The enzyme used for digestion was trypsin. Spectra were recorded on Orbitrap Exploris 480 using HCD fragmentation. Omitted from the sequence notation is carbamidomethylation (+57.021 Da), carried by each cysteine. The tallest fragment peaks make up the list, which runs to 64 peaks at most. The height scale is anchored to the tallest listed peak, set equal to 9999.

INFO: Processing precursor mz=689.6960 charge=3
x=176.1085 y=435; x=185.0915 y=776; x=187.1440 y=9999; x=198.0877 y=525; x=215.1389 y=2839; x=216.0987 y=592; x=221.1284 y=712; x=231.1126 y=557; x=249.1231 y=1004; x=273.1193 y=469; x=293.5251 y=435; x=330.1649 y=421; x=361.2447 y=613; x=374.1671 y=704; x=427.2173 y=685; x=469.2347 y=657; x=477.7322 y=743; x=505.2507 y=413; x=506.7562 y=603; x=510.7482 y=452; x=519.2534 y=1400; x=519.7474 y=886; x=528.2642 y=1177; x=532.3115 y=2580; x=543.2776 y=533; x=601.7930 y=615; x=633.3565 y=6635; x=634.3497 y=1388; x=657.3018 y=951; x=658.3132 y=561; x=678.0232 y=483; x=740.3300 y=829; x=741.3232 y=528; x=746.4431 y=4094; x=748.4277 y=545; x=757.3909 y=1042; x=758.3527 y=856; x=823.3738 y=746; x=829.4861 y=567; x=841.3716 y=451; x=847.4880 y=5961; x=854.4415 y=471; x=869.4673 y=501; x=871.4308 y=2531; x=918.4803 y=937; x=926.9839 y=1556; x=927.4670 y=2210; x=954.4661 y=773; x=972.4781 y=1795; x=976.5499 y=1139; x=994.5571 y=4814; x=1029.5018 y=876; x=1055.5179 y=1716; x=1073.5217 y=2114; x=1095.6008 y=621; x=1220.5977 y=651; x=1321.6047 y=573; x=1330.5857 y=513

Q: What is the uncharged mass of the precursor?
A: 2066.066 Da; that is (m/z − 1.00728) times 3.

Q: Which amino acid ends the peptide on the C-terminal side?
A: Lysine, written K.

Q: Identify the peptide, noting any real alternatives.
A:
- TLDGRDVNTTFTLTGNTLK | confident, 99%

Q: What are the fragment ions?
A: 187.14 (a2+); 198.09 (internal NT-H2O); 215.14 (b2+); 216.10 (internal NT); 221.13 (internal TF-CO); 231.11 (internal TF-H2O); 249.12 (internal TF); 273.12 (internal TGN); 330.16 (b3+); 361.24 (y3+); 374.17 (internal TGNT); 427.22 (b8-H2O++); 477.73 (b9-H2O++); 528.26 (b10-H2O++); 532.31 (y5+); 601.79 (b11-H2O++); 633.36 (y6+); 658.31 (b6+); 746.44 (y7+); 757.39 (b7+); 829.49 (y8-H2O+); 847.49 (y8+); 869.47 (y16++); 871.43 (b8+); 926.98 (y17++); 954.47 (b9-H2O+); 972.48 (b9+); 976.55 (y9-H2O+); 994.56 (y9+); 1055.52 (b10-H2O+); 1073.52 (b10+); 1095.60 (y10+); 1220.60 (b11+)

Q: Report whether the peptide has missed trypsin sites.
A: The count is 1, after R5.

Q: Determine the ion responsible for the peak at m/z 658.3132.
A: m/z 658.3132 is labelled b6+, which refers to the first 6 residues (TLDGRD), charge 1+.

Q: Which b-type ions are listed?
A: b2, b3, b6, b7, b8, b9, b10 and b11.